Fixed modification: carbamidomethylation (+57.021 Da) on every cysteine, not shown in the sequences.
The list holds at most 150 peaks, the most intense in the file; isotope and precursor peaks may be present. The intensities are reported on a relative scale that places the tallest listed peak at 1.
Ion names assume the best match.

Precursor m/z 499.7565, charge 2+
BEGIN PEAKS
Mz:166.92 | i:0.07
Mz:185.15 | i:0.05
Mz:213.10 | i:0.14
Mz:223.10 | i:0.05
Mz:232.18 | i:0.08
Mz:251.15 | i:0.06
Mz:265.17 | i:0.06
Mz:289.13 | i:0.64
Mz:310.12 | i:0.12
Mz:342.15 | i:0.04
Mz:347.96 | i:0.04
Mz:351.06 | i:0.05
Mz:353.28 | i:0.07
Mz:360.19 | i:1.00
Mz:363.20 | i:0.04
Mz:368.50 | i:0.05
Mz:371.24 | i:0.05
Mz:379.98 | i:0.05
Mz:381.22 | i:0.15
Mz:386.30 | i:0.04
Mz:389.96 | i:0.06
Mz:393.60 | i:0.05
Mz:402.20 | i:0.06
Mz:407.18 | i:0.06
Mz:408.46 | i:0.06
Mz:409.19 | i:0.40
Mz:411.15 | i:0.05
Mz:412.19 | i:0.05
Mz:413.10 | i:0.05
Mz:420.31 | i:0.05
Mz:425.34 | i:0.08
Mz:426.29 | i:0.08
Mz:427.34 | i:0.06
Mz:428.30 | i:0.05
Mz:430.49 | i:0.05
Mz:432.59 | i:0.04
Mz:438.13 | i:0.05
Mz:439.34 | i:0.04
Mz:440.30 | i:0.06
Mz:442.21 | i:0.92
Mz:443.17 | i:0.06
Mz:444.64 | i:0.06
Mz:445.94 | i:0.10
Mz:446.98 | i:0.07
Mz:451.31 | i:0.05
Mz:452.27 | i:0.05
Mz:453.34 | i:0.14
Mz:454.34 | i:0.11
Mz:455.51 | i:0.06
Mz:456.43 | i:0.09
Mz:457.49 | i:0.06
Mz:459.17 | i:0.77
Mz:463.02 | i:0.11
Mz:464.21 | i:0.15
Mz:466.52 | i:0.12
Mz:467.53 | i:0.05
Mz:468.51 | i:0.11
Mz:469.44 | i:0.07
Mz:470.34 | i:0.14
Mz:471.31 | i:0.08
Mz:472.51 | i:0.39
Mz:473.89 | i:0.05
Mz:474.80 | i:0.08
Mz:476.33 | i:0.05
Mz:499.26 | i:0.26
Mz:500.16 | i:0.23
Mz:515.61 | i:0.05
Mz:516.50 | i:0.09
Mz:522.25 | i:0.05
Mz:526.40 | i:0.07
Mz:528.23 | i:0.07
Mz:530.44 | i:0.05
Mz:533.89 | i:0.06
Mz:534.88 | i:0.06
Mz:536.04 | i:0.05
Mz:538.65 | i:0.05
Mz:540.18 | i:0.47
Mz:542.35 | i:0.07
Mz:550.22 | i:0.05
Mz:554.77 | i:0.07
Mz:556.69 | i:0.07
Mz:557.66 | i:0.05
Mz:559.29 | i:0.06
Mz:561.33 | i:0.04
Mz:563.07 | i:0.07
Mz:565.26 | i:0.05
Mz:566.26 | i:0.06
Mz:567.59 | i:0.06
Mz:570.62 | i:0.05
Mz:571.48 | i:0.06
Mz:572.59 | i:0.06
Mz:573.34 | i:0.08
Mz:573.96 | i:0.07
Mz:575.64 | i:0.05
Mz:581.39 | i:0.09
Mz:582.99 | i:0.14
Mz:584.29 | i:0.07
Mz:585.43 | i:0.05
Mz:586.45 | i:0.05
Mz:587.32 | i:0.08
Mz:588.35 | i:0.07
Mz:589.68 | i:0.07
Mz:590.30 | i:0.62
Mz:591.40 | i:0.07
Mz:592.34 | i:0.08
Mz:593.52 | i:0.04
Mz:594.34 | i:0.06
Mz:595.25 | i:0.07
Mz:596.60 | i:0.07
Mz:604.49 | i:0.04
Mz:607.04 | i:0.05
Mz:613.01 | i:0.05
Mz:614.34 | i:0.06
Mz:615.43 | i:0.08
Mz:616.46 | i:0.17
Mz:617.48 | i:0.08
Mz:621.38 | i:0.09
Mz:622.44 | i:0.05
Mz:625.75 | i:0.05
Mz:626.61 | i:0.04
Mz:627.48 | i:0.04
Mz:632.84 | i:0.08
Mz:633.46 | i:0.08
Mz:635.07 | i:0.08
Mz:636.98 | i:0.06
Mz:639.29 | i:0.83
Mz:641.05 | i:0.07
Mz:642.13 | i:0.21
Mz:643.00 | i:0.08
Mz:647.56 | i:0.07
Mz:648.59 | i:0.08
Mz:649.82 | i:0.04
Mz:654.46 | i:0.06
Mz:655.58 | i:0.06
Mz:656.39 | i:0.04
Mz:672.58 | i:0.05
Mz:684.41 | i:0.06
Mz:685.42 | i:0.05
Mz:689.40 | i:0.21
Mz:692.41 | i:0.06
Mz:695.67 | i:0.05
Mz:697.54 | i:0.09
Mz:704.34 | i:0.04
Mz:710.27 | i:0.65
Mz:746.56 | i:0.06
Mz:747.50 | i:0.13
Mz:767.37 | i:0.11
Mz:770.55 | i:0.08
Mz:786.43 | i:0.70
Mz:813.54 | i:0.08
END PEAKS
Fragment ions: y2 +GR at 232.18; y3 +G at 289.13; y4 +A at 360.19; y5 +V at 459.17; y6 +M at 590.30; y7 +V at 689.40; y8 +P at 786.43; y9²⁺ +P at 442.21; b2 +[Formyl]-SP at 213.10; b3 +P at 310.12; b4 +V at 409.19; b5 +M at 540.18; b6 +V at 639.29; b7 +A at 710.27; b8 +G at 767.37; b5-H2O at 522.25; b6-H2O at 621.38; a4 at 381.22; y6 iso1 at 591.40
Candidates, best first:
* [Formyl]-SPPVMVAGGR, 85%
Chemical formula: C42H71N13O13S | Calculated monoisotopic mass: 997.5015 Da | Backbone bonds with an ion: 8 of 9 | Precursor neutral mass: 997.498 Da | Residues whose order the peaks leave open: G9-R10

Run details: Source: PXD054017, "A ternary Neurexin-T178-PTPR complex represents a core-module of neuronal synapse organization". The study's record names Mus musculus and Rattus norvegicus. Sample details: material: brain membrane fraction; treatment: affinity purification with anti-TAFA2; method: Orbitrap Elite, CID top10. Proteolysis was carried out with trypsin. The technique used to fragment the peptides was CID. Expect fragment mass errors of up to 0.5 m/z.